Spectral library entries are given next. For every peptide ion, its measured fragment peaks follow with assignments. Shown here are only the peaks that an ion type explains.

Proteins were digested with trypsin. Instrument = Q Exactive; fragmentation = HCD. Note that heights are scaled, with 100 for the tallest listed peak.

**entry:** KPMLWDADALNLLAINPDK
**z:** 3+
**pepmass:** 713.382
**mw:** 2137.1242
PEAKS
(341.18, 15) "y(3)-H2O"
(359.19, 100) "y(3)"
(456.21, 14) "y(4)-NH3"
(473.24, 51) "y(4)"
(586.31, 15) "y(5)"
(657.36, 57) "y(6)"
(770.43, 57) "y(7)"
(957.45, 43) "b(8)"
(1028.49, 78) "b(9)"
(1141.57, 14) "b(10)"
(1255.60, 14) "b(11)"
Match confidence: high, 99%

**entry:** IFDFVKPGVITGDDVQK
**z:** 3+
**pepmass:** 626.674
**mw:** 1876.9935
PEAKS
(215.14, 3) "int(IT)"
(226.16, 10) "int(KP)"
(228.13, 8) "int(VQ)"
(228.17, 15) "int(VK)"
(233.17, 86) "a(2)"
(235.11, 52) "int(FD-CO)"
(254.15, 36) "int(PGV)"
(257.16, 21) "y(2)-H2O"
(258.14, 27) "y(2)-NH3"
(261.16, 15) "b(2)"
(263.10, 79) "int(FD)"
(275.17, 15) "y(2)"
(288.08, 8) "int(GDD)"
(362.17, 11) "int(DFV)"
(367.24, 19) "int(PGVI)"
(374.24, 15) "y(3)"
(376.19, 19) "b(3)"
(382.24, 17) "int(VKPG)"
(389.13, 15) "int(TGDD)"
(410.17, 32) "int(FDF)"
(468.28, 6) "int(PGVIT)"
(489.27, 21) "y(4)"
(564.80, 6) "y(11) 2+"
(604.30, 7) "y(5)"
(628.85, 12) "y(12) 2+"
(661.31, 38) "y(6)"
(762.36, 59) "y(7)"
(875.45, 24) "y(8)"
(974.51, 7) "y(9)"
(1003.56, 3) "b(9)"
(1031.54, 17) "y(10)"
(1111.57, 9) "y(11)-NH3"
(1128.59, 100) "y(11)"
(1256.69, 9) "y(12)"
Match confidence: high, 99%

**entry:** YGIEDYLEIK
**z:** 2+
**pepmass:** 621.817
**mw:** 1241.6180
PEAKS
(193.10, 35) "a(2)"
(221.09, 100) "b(2)"
(260.20, 86) "y(2)"
(334.18, 9) "b(3)"
(358.16, 12) "int(IED)"
(371.23, 53) "y(3)-H2O"
(389.24, 31) "y(3)"
(392.18, 32) "int(DYL)"
(406.20, 35) "int(YLE)"
(408.14, 52) "int(EDY)"
(502.32, 18) "y(4)"
(521.22, 65) "int(IEDY)"
(578.24, 12) "b(5)"
(665.39, 48) "y(5)"
(780.41, 50) "y(6)"
(891.45, 12) "y(7)-H2O"
(909.46, 50) "y(7)"
(1079.56, 18) "y(9)"
Match confidence: high, 99%

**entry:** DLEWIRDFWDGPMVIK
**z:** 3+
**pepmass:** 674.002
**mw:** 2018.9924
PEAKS
(201.12, 100) "a(2)"
(229.12, 21) "b(2)"
(260.20, 14) "y(2)"
(286.12, 4) "int(GPM)"
(358.16, 4) "b(3)"
(359.27, 4) "y(3)"
(644.38, 15) "y(6)"
(682.33, 3) "y(11) 2+"
(759.42, 13) "y(7)"
(813.44, 9) "b(6)"
(831.93, 3) "y(13) 2+"
(896.46, 3) "y(14) 2+"
(928.45, 8) "b(7)"
Match confidence: fairly high, 90%

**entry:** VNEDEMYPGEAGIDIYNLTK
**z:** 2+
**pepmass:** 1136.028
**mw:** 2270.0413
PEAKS
(214.12, 29) "b(2)"
(248.16, 16) "y(2)"
(284.12, 31) "int(PGE)"
(341.11, 6) "int(NED-H2O)"
(343.16, 17) "b(3)"
(355.16, 20) "int(PGEA)"
(356.11, 15) "int(EDE-H2O)"
(357.18, 9) "int(AGID)"
(358.11, 6) "int(DEM-H2O)"
(359.12, 29) "int(NED)"
(361.25, 8) "y(3)"
(374.12, 25) "int(EDE)"
(376.12, 32) "int(DEM)"
(391.20, 9) "int(IYN)"
(412.18, 21) "int(PGEAG)"
(441.16, 9) "b(4)-NH3"
(458.19, 17) "b(4)"
(475.29, 23) "y(4)"
(488.16, 39) "int(NEDE)"
(505.16, 6) "int(EDEM)"
(525.27, 18) "int(PGEAGI)"
(570.21, 15) "b(5)-NH3"
(587.23, 9) "b(5)"
(638.35, 35) "y(5)"
(718.27, 9) "b(6)"
(751.44, 38) "y(6)"
(866.47, 31) "y(7)"
(1036.57, 19) "y(9)"
(1107.59, 18) "y(10)"
(1236.63, 7) "y(11)"
(1293.67, 7) "y(12)"
(1372.72, 14) "y(13)-H2O"
(1373.69, 6) "y(13)-NH3"
(1390.73, 100) "y(13)"
(1553.80, 7) "y(14)"
Match confidence: high, 99%